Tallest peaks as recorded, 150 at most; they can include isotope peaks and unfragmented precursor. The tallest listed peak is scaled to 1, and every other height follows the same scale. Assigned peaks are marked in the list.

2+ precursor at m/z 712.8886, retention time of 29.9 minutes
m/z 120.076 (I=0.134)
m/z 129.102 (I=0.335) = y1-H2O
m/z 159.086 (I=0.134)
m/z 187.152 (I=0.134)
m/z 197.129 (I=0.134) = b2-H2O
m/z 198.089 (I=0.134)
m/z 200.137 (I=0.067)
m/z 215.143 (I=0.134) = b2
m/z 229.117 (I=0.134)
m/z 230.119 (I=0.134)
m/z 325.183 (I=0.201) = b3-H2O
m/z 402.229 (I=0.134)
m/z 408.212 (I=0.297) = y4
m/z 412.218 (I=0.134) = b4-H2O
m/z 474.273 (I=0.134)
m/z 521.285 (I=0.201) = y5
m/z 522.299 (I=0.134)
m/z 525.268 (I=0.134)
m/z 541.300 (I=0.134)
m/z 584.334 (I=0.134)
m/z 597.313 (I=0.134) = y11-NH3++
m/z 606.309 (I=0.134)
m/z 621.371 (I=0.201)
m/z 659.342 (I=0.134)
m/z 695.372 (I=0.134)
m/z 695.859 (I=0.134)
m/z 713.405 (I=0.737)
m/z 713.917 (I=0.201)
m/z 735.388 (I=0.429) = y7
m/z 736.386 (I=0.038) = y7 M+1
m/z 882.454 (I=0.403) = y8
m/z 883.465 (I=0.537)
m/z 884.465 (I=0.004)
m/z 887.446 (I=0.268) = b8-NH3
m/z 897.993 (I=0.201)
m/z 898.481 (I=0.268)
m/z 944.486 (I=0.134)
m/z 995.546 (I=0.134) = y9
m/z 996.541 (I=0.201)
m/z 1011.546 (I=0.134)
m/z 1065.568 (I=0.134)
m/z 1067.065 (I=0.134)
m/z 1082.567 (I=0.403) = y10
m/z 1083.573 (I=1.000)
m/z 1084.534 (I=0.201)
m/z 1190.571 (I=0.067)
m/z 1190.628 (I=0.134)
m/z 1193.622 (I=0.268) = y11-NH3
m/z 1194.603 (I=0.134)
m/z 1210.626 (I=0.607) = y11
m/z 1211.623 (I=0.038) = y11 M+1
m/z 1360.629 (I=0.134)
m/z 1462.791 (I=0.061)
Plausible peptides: {"LTQSLFDVLSSSK": "99%"}
Modified residues: none; Elemental formula: C63H105N15O22; Theoretical neutral mass: 1423.7559 Da; Precursor mass error: +4.8 ppm; Neutral mass: 1423.763 Da

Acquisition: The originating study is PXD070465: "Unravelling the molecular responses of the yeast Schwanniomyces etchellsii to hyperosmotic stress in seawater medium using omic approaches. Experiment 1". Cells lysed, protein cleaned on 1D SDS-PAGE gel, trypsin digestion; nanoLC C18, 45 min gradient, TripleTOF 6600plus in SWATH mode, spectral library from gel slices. Digestion of the proteins employed trypsin. Acquisition was done on TripleTOF 6600+.